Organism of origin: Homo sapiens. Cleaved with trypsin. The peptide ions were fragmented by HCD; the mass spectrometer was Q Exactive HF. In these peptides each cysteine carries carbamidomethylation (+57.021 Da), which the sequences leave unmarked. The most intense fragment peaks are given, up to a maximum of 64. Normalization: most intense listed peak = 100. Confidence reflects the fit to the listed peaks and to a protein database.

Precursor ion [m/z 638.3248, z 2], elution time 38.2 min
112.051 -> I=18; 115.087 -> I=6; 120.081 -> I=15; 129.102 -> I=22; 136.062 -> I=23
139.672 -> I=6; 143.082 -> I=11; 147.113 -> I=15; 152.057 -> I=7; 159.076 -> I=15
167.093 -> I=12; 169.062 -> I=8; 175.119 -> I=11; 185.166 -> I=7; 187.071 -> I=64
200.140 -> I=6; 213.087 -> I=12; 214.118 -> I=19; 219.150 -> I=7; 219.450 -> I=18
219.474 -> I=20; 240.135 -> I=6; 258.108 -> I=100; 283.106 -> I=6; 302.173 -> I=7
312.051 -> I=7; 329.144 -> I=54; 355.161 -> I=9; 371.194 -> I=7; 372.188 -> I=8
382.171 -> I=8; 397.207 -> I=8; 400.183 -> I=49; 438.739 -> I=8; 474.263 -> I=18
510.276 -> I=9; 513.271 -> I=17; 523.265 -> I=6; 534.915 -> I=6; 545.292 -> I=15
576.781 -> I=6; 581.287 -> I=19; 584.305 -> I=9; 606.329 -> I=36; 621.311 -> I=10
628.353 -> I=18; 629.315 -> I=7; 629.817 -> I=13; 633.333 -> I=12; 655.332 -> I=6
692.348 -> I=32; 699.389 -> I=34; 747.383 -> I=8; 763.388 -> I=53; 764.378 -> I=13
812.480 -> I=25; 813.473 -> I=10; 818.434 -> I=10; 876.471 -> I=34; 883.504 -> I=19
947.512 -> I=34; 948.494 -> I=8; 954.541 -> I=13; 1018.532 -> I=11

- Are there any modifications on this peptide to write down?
  Yes, this peptide has oxidation on M9.

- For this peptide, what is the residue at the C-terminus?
  K, lysine.

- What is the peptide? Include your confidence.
  DAAAALAAM(+15.99)NGRK (0.99)

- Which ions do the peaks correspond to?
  {"147.113": "y1", "621.311": "y5", "692.348": "y6", "763.388": "y7", "876.471": "y8", "438.739": "y8++", "947.512": "y9", "474.263": "y9++", "1018.532": "y10", "545.292": "y11++", "187.071": "b2", "258.108": "b3", "329.144": "b4", "400.183": "b5", "513.271": "b6", "584.305": "b7", "655.332": "b8", "129.102": "y1-H2O", "628.353": "y6-CH4SO", "699.389": "y7-CH4SO", "883.504": "y9-CH4SO", "954.541": "y10-CH4SO", "169.062": "b2-H2O", "382.171": "b5-H2O", "159.076": "a2", "372.188": "a5", "606.329": "parent-CH4SO++", "629.315": "parent-H2O++", "629.817": "parent-NH3++", "115.087": "AA-CO internal", "143.082": "AA internal", "214.118": "AAA internal"}

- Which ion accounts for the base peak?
  The ion b3 gives the peak at m/z 258.108; it corresponds to the first 3 residues (DAA), charge 1+.

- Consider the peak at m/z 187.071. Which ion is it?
  The ion b2 gives the peak at m/z 187.071; it corresponds to the first 2 residues (DA), charge 1+.

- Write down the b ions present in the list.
  b2, b3, b4, b5, b6, b7 and b8.

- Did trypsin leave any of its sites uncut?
  The enzyme failed to cut after R12, giving a count of 1.